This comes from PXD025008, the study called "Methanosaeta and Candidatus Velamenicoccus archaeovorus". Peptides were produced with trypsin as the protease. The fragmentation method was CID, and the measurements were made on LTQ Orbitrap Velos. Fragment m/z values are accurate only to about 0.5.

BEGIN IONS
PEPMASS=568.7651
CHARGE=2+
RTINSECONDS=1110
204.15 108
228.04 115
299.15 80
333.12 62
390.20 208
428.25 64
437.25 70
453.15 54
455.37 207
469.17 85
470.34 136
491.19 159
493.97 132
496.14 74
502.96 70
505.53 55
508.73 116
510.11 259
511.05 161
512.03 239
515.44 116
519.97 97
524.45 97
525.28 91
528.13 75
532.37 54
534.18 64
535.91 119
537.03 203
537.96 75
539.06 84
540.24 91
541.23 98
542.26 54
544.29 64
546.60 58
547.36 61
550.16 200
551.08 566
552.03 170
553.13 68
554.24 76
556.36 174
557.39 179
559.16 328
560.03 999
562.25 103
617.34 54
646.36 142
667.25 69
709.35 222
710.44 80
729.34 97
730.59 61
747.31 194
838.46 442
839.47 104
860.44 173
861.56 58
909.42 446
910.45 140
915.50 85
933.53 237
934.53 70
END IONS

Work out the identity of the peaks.
mz,ion
204.15,y2 +GK
333.12,y3 +E
390.20,y4 +G
491.19,y5 +T
562.25,y6 +A
709.35,y7 +M[+15.9949]
838.46,y8 +E
909.42,y9 +A
455.37,y9^2
512.03,y10^2 +I
540.24,y11^2 +G
228.04,b3 +GGI
299.15,b4 +A
428.25,b5 +E
646.36,b7 +M[+15.9949]A
747.31,b8 +T
933.53,b10 +GE
544.29,y6-H2O
729.34,b8-H2O
915.50,b10-H2O
547.36,a6
560.03,precursor-H2O^2
710.44,y7+i
839.47,y8+i
910.45,y9+i
934.53,b10+i

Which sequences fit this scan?
GGIAEM[+15.9949]ATGEGK - 0.99

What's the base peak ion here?
The ion precursor-H2O^2 gives the peak at m/z 560.03; it corresponds to the whole peptide after loss of water.